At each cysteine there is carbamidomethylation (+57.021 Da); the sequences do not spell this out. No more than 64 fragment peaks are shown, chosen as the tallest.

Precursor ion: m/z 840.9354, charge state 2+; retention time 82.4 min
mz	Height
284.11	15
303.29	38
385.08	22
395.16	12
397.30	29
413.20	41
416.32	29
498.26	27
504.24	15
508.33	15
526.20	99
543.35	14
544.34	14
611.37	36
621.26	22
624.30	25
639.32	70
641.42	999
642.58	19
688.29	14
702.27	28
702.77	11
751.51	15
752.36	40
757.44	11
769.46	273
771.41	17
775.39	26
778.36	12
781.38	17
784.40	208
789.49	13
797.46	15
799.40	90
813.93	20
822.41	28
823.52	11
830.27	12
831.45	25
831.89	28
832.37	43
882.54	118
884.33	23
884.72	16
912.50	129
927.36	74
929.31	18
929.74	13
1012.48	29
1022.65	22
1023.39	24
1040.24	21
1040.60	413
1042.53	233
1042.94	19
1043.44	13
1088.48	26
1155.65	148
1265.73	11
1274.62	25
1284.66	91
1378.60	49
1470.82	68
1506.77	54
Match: LPGEELCLQPQIQR 0.99
Elemental formula: C72H121N21O23S | Monoisotopic mass: 1679.8665 Da | Precursor mass error: -6.1 ppm | Intensity explained: 84% | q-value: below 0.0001 | Protein: Glucosylceramidase (AB1Y20_005708, A0AB34J2U4) | Protein positions: 590-603 | Precursor neutral mass: 1679.856 Da | Residues whose order the peaks leave open: G3-E4
Matched peaks: 303.29 y2, 416.32 y3, 544.34 y4, 641.42 y5, 769.46 y6, 882.54 y7, 1042.53 y8, 1155.65 y9, 1284.66 y10, 1470.82 y12, 784.40 y13 2+, 397.30 b4, 526.20 b5, 639.32 b6, 799.40 b7, 912.50 b8, 1040.60 b9, 1378.60 b12, 1506.77 b13, 624.30 y5-NH3, 752.36 y6-NH3, 775.39 y13-H2O 2+, 621.26 b6-H2O, 781.38 b7-H2O, 1022.65 b9-H2O, 1023.39 b9-NH3, 498.26 a5, 611.37 a6, 1012.48 a9, 831.89 precursor-H2O 2+, 642.58 y5 iso1

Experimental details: Sample source (organism): Prymnesium parvum. Recorded for this sample: strain: 12B1; material: lyophilized cell pellet; extract: tryptic peptides (urea/SDS lysate). Proteins were proteolysed with trypsin. Mass spectrometer: Orbitrap Fusion. Fragmentation method: CID. Fragments were measured at unit resolution, so match them within 0.5 m/z.